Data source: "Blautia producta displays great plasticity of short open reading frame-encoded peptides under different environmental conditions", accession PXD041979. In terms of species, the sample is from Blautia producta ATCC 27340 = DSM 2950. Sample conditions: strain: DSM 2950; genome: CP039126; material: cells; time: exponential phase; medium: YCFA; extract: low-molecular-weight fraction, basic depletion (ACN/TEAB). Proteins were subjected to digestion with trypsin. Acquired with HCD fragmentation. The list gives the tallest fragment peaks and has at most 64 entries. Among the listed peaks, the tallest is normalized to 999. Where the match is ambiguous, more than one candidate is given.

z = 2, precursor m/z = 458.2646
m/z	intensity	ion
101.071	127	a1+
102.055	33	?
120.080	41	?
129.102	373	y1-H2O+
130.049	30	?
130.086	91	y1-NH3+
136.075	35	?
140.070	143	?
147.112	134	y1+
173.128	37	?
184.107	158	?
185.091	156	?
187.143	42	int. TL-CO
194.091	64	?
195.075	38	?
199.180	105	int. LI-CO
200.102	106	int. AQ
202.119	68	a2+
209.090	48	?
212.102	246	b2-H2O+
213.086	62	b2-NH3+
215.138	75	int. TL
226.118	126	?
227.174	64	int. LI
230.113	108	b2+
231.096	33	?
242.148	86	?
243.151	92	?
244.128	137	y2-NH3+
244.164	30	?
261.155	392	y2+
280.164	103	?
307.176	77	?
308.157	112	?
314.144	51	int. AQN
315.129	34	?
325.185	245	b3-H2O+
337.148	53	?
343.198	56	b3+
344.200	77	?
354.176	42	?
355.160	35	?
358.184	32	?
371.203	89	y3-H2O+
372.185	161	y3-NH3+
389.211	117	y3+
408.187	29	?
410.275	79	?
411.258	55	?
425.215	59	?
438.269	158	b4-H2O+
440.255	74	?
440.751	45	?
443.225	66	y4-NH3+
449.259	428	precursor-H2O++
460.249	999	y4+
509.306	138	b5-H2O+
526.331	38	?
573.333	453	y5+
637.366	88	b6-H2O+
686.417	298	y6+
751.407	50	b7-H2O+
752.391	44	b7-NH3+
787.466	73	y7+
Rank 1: QTLIAQNK
Estimated confidence: 0.99
Next best: none close
Monoisotopic mass: 914.5185 Da; Mass error: -4.2 ppm; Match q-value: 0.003; Organism: Blautia producta; Order not shown by the fragments: none